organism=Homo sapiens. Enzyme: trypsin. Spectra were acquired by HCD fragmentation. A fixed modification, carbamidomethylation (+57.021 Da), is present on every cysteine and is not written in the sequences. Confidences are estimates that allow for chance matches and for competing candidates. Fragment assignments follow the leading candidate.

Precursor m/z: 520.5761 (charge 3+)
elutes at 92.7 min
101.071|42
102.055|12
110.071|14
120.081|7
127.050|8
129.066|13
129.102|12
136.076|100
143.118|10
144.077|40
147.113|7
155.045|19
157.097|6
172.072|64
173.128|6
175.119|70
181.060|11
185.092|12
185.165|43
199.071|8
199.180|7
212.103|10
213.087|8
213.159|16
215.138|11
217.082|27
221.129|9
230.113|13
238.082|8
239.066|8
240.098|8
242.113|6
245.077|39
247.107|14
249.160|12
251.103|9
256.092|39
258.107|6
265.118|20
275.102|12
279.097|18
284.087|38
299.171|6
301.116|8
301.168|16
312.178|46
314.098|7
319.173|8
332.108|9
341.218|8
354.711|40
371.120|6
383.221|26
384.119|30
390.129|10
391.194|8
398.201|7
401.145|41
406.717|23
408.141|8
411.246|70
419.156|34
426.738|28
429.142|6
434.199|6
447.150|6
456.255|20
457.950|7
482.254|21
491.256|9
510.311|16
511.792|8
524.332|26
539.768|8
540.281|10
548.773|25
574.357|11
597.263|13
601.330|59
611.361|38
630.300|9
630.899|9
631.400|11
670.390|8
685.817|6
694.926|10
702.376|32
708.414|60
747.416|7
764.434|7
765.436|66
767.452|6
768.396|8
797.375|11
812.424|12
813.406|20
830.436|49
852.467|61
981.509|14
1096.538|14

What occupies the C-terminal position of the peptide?
Arginine, i.e. R.

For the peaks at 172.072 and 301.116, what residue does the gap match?
Gap of 129.044 observed, consistent with residue mass 129.043 for glutamate (E).

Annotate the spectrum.
101.071	Q immonium
102.055	E immonium
110.071	H immonium
136.076	Y immonium
144.077	a1
157.097	internal-PS-CO
172.072	b1
175.119	y1
185.092	internal-PS
185.165	internal-IV-CO
199.071	internal-ES-H2O
213.159	internal-IV
217.082	internal-ES
242.113	internal-SGP
245.077	internal-DE
251.103	internal-YD-CO
279.097	internal-YD
284.087	b2-NH3
301.116	b2
312.178	y2
314.098	internal-DES-H2O
332.108	internal-DES
354.711	y6^2
383.221	y7^2
390.129	internal-EYD-H2O
408.141	internal-EYD
411.246	y3
426.738	y8^2
447.150	b3-NH3
482.254	y9-H2O^2
491.256	y9^2
524.332	y4
539.768	y10-H2O^2
548.773	y10^2
611.361	y5
630.300	y11^2
685.817	y12-H2O^2
708.414	y6
765.436	y7
852.467	y8
981.509	y9
1096.538	y10

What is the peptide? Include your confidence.
[Carbamyl]-QEYDESGPSIVHR
Est. probability: 99%
Runners-up: none in contention

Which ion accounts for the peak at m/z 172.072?
m/z 172.072 is identified as b1, representing the first residue (Q), charge 1+.